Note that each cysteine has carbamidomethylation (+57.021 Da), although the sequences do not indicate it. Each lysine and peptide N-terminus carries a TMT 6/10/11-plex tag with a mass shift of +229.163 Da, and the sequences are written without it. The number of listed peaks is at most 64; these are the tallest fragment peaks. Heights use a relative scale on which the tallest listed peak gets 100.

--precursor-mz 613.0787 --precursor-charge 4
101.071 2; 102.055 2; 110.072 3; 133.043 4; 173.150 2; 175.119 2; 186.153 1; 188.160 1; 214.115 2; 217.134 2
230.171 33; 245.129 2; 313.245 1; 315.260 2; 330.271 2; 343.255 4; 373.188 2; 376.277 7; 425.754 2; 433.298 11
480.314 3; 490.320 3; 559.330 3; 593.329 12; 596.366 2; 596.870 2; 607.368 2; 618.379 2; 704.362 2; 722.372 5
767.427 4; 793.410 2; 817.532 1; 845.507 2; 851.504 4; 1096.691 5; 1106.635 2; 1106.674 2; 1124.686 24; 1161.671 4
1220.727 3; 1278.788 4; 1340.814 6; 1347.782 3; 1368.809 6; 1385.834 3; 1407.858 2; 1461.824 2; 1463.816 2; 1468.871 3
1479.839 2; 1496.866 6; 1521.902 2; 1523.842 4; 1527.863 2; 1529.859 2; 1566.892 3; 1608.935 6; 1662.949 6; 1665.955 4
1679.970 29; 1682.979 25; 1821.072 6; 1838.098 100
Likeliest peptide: IHTGEKPFQCAECGK
Probability correct: 99%
Mods: only the fixed ones | Mass error: -0.2 ppm | Species: Homo sapiens | Precursor neutral mass: 2448.286 Da | Order not fixed by the main ion series: T3-E5, P7-F8
Assigned peaks: {"376.28": "y1", "433.30": "y2", "593.33": "y3", "722.37": "y4", "793.41": "y5", "343.26": "b1", "480.31": "b2", "767.43": "b5", "1124.69": "b6", "1368.81": "b8", "1496.87": "b9", "704.36": "y4-H2O", "1106.67": "b6-H2O", "1479.84": "b9-NH3", "315.26": "a1", "1096.69": "a6", "1340.81": "a8", "1468.87": "a9", "373.19": "PFQ internal", "101.07": "Q immonium", "102.06": "E immonium", "110.07": "H immonium", "133.04": "C(cam) immonium", "230.17": "cleaved tag"}

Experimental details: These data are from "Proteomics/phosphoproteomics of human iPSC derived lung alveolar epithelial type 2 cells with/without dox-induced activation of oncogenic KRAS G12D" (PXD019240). The sample was sourced from Homo sapiens. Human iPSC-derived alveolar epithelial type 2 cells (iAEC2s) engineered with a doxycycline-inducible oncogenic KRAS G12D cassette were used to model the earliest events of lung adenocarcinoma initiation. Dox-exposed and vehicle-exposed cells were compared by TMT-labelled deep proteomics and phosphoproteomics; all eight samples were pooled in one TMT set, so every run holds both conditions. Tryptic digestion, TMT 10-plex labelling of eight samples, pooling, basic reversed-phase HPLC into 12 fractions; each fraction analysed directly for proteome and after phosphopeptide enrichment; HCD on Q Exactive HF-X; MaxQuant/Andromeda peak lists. Sample conditions: strain: iPSC line with NKX2-1 GFP and SFTPC tdTomato reporters; material: iPSC-derived alveolar epithelial type 2 cells; genotype: doxycycline-inducible KRAS G12D in AAVS1; extract: whole proteome; tmt mix: doxycycline vs vehicle. enzyme=trypsin. Run on Q Exactive HF-X. Charge deconvolution was applied to those fragments whose charge was readable.